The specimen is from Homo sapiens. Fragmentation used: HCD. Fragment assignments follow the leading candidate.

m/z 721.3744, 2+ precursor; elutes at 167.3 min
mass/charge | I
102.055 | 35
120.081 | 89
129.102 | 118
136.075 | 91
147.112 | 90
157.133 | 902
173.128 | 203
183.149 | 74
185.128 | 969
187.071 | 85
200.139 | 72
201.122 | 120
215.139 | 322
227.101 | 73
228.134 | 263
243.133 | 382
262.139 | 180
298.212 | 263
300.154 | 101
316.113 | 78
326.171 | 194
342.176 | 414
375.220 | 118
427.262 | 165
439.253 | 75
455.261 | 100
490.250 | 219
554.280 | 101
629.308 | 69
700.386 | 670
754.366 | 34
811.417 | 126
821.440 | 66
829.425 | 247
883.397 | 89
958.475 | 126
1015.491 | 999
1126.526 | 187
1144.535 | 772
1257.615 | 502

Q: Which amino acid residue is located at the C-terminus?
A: Lysine, symbol K.

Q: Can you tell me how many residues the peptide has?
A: It contains 13 residues.

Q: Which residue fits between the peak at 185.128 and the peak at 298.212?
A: For a gap of 113.084, the match is leucine or isoleucine (L/I), with residue mass 113.084.

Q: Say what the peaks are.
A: y1 = 147.11, y2 = 262.14, y3 = 375.22, y4 = 490.25, y6 = 700.39, y7 = 829.43, y8 = 958.48, y9 = 1015.49, y10 = 1144.54, y11 = 1257.62, y11(2+) = 629.31, b2 = 185.13, b3 = 298.21, y1-18 = 129.10, y7-18 = 811.42, y10-18 = 1126.53, a2 = 157.13, int. EG = 187.07, int. LE-28 = 215.14, int. EP = 227.10, int. LE = 243.13, int. LEG = 300.15, int. EGE = 316.11, int. PID = 326.17, int. PIDI = 439.25, int. PIDID = 554.28, imm E = 102.06

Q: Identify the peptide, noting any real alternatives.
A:
1. AILEGEEPIDIDK (prob. 0.99)

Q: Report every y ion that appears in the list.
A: y1, y2, y3, y4, y6, y7, y8, y9, y10 and y11.

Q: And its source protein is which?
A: NudC domain-containing protein 3 (NUDCD3, Q8IVD9), residues 275 to 287.

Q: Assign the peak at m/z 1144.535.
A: Ion: y10. m/z: 1144.535. Corresponds to the last 10 residues (EGEEPIDIDK), charge 1+.

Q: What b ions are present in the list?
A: b2 and b3.